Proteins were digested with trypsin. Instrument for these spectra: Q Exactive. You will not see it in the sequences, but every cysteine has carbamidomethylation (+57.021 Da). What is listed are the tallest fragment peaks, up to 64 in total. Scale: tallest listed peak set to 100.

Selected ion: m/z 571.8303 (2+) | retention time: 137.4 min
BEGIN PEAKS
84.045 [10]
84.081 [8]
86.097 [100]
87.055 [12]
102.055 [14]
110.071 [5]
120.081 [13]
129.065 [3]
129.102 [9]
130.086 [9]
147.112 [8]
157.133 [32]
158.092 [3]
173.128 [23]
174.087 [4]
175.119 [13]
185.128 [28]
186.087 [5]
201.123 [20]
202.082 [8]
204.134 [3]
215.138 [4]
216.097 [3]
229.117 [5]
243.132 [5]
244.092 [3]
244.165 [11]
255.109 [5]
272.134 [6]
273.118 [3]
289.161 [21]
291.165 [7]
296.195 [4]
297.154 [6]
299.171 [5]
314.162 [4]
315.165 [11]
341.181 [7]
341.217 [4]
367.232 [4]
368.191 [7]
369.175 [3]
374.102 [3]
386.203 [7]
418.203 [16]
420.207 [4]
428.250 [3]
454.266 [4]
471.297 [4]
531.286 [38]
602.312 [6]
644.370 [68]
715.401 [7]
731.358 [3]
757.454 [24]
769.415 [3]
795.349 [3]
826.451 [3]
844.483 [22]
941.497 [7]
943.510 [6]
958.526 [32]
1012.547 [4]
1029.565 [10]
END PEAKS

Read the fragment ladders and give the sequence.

Precursor neutral mass is 1141.646 Da (m/z 571.8303, charge state 2+).

y-ion ladder, read starting at the C-terminus, from H2O plus a proton (19.018):
y1 175.119: +156.101 = R
y2 289.161: +114.042 = N
y3 418.203: +129.042 = E
y4 531.286: +113.083 = L/I
y5 644.370: +113.084 = L/I
y6 757.454: +113.084 = L/I
y7 844.483: +87.029 = S
y8 958.526: +114.043 = N
y9 1029.565: +71.039 = A
Mass difference, last y ion to MH+: 113.09 = L/I

b ladder as read from the N-terminus, with a proton (1.007) as the base:
b2 185.128: +184.121 = a gap, perhaps A + L/I
b3 299.171: +114.043 = N
b4 386.203: +87.032 = S

The matching sequence is LANSLLLENR, which has a calculated mass of 1141.646 Da. The mass differences alone cannot distinguish L from I.

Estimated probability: 99%
Peak identities:
86.097 → imm L/I
644.370 → y5
531.286 → y4
958.526 → y8
157.133 → a2
185.128 → b2
757.454 → y6
173.128 → SL-CO internal
844.483 → y7
289.161 → y2
201.123 → SL internal
418.203 → y3
102.055 → imm E
175.119 → y1
87.055 → imm N
315.165 → NSL internal
1029.565 → y9
84.045 → imm E-H2O
202.082 → NS internal
368.191 → b4-H2O
386.203 → b4
941.497 → y8-NH3
272.134 → y2-NH3
297.154 → NSL-H2O internal
255.109 → ANS-H2O internal
299.171 → b3
243.132 → LE internal
186.087 → AN internal
174.087 → NS-CO internal
1012.547 → y9-NH3
215.138 → LE-CO internal
244.092 → EN internal
273.118 → ANS internal
369.175 → b4-NH3
158.092 → y1-NH3
428.250 → NSLL internal
216.097 → EN-CO internal